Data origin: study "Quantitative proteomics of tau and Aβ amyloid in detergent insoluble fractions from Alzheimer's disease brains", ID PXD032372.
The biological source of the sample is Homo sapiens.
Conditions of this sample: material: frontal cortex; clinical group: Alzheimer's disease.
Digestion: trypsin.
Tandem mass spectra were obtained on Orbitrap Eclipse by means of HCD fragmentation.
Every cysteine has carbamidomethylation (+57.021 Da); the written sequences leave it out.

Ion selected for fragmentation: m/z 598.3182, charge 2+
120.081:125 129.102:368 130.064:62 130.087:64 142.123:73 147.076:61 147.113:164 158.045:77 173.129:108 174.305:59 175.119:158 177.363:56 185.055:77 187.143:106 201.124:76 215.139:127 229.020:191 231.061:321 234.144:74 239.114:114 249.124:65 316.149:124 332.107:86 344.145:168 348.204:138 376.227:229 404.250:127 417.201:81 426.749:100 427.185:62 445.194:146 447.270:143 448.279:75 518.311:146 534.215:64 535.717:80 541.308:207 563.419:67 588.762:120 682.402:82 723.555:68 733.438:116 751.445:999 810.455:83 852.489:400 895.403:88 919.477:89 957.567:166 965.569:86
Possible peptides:
1. N[Deamidated]DITPLHVASK, probability 98%
Elemental formula: C52H86N14O18; Backbone bonds with an ion: 7 of 10; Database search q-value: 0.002; From protein: Ankyrin-3 (ANK3, Q12955); Residues: 267-277; Organism: Homo sapiens; Neutral mass: 1194.622 Da; Order taken from the database: N1-D2, P5-L6, V8-A9
Explained peaks: 129.102 -> y1-H2O, 130.087 -> y1-NH3, 147.113 -> y1, 187.143 -> int(IT-CO), 215.139 -> int(IT), 231.061 -> b2, 234.144 -> y2, 316.149 -> a3, 344.145 -> b3, 348.204 -> int(PLH), 376.227 -> y7^2, 404.250 -> y4, 417.201 -> a4, 426.749 -> y8^2, 427.185 -> b4-H2O, 445.194 -> b4, 447.270 -> int(PLHV), 518.311 -> int(PLHVA), 541.308 -> y5, 733.438 -> y7-H2O, 751.445 -> y7, 852.489 -> y8, 965.569 -> y9